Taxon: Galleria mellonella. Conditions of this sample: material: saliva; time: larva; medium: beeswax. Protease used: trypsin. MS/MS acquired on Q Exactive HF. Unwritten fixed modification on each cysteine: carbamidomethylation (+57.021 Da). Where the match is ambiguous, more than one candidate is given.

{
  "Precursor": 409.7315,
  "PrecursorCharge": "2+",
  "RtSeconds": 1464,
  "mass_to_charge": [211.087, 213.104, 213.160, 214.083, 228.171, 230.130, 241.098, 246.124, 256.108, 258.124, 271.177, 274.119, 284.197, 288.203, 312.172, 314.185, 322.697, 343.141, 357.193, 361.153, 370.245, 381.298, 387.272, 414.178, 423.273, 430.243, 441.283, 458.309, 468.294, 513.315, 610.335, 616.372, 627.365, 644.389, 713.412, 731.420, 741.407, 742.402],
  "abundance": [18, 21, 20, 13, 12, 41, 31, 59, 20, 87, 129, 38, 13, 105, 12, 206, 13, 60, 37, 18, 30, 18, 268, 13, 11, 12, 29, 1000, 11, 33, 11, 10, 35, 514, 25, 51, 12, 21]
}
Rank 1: SSWAVLR, 99%
Modifications: none | Chemical formula: C37H59N11O10 | Calculated mass: 817.4446 Da | Precursor mass error: +4.6 ppm | Backbone bonds with an ion: 5 of 6 | Protein: Lysosomal Pro-X carboxypeptidase (LOC113516374, A0A6J1WND4)
Interpreted peaks: int(VL) = 213.160, int(WA-CO) = 230.130, int(SW-CO) = 246.124, int(SW-H2O) = 256.108, int(WA) = 258.124, y_2-NH3 = 271.177, int(SW) = 274.119, int(AVL) = 284.197, y_2 = 288.203, y_5-NH3^2+ = 314.185, y_5^2+ = 322.697, b_3-H2O = 343.141, int(WAV) = 357.193, b_3 = 361.153, y_3-NH3 = 370.245, y_3 = 387.272, b_4-H2O = 414.178, y_4-NH3 = 441.283, y_4 = 458.309, y_5-NH3 = 627.365, y_5 = 644.389, y_6-H2O = 713.412, y_6 = 731.420